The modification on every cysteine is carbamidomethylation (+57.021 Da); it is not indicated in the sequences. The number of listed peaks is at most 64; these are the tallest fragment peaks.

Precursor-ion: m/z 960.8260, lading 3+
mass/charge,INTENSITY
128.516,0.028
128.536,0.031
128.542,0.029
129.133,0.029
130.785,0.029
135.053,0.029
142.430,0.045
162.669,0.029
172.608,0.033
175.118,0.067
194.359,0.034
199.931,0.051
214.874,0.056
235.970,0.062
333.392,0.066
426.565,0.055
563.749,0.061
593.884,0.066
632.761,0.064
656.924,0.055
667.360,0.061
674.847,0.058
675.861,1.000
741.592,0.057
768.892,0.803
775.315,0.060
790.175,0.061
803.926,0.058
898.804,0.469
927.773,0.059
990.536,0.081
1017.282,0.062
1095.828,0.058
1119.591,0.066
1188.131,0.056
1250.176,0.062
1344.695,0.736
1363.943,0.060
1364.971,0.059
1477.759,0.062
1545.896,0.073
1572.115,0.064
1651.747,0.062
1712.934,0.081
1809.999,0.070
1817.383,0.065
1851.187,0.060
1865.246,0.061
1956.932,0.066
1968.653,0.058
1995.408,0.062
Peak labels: {"y1": 175.118, "y9": 990.536, "y10": 1119.591, "y12": 1344.695, "y23^3+": 898.804, "b13^2+": 768.892}
Possible peptides:
  ADIRYEGRLFTVDPQECTIALASVR (confidence 60%)
Precursor neutral mass: 2879.456 Da

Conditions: The peptides come from proteins digested with trypsin. Spectra were acquired on Orbitrap Fusion.